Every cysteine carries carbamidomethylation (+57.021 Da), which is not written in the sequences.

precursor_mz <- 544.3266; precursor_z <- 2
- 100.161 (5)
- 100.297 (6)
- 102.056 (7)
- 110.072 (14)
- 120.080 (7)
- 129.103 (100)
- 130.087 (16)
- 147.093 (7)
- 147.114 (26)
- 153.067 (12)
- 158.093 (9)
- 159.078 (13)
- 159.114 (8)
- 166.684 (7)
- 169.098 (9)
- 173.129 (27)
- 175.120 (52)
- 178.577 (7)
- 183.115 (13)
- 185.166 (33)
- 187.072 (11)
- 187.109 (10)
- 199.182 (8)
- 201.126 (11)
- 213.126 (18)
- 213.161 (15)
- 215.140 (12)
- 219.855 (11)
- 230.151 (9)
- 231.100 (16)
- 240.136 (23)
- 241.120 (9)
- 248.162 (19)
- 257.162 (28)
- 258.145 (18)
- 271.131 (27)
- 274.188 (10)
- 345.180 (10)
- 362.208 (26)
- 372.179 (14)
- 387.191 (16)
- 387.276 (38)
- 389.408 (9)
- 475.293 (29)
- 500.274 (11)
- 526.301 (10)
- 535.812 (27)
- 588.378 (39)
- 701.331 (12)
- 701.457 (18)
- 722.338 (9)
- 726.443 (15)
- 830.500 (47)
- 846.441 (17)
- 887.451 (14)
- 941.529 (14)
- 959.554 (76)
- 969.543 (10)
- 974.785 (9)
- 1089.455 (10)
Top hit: KEEILLNTK [0.99]
Calculated mass: 1086.6285 Da; Bond coverage: 8 of 8; Precursor neutral mass: 1086.639 Da
Interpreted peaks: 102.056 = imm E, 129.103 = y1-H2O, 130.087 = y1-NH3, 147.114 = y1, 230.151 = a2, 240.136 = b2-H2O, 241.120 = b2-NH3, 248.162 = y2, 258.145 = b2, 345.180 = y3-NH3, 362.208 = y3, 372.179 = EEI internal, 387.191 = b3, 475.293 = y4, 500.274 = b4, 535.812 = p-NH3^2+, 588.378 = y5, 701.457 = y6, 726.443 = b6, 830.500 = y7, 941.529 = b8, 959.554 = y8

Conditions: Peptides were produced with trypsin as the protease. Which instrument and fragmentation? Orbitrap Fusion Lumos and HCD.